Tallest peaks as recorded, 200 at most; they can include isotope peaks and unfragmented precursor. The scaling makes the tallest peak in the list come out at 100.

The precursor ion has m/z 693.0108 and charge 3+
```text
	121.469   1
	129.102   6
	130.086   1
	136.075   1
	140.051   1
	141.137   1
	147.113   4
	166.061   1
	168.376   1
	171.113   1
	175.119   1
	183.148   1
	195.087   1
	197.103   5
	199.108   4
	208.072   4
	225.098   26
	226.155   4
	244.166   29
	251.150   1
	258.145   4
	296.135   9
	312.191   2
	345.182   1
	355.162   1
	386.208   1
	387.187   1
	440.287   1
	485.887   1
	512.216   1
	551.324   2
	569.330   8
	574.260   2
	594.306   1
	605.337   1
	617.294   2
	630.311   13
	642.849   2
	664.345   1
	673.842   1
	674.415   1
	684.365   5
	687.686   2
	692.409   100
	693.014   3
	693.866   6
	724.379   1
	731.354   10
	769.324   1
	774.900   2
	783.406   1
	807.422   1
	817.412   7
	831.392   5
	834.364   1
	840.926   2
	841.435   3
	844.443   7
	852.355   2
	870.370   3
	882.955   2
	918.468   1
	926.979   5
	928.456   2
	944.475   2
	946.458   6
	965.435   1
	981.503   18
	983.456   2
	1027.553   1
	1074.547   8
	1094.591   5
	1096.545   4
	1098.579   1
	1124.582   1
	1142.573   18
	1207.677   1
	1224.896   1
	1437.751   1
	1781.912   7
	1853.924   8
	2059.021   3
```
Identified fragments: 147.113 y1 +K, 630.311 y5, 731.354 y6 +T, 844.443 y7 +L, 981.503 y8 +H, 1094.591 y9 +L, 1207.677 y10 +I, 1437.751 y12 +ET, 783.406 y13++ +Q, 840.926 y14++ +N(deam), 1781.912 y15 +T, 926.979 y16++ +A, 225.098 b2 +SH, 296.135 b3 +A, 512.216 b5 +TN(deam), 769.324 b7 +QE, 870.370 b8 +T, 983.456 b9 +I, 1096.545 b10 +L, 617.294 b11++ +H, 673.842 b12++ +L, 129.102 y1-H2O, 130.086 y1-NH3, 258.145 y2-H2O, 386.208 y3-H2O, 387.187 y3-NH3, 774.900 y13-NH3++, 882.955 y15-NH3++, 918.468 y16-NH3++, 852.355 b8-H2O, 965.435 b9-H2O, 197.103 a2, 693.014 p+++, 171.113 int(TP-CO), 199.108 int(TP), 251.150 int(LH), 312.191 int(LTP), 355.162 int(PEQ)
ID: SHATN(deam)QETILHLTPEQEK, probability 98%
PTMs: deamidation on N5 | Molecular formula: C88H141N25O33 | Calculated monoisotopic mass: 2076.0124 Da | Share of listed intensity explained: 39% | Protein: Eukaryotic peptide chain release factor subunit 1 (LOC113505522, A0A7E5WTB6) | Protein positions: 334-351 | Stretches of unproven order: S1-H2, P14-E17

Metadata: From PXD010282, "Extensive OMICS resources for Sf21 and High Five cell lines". Organisms in this study: Spodoptera frugiperda and Trichoplusia ni. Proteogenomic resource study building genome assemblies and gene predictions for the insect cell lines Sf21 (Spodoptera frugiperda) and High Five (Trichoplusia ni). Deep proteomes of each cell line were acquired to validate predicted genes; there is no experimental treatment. Proteolysis: trypsin. Note that fragments of known charge are reported as if singly charged.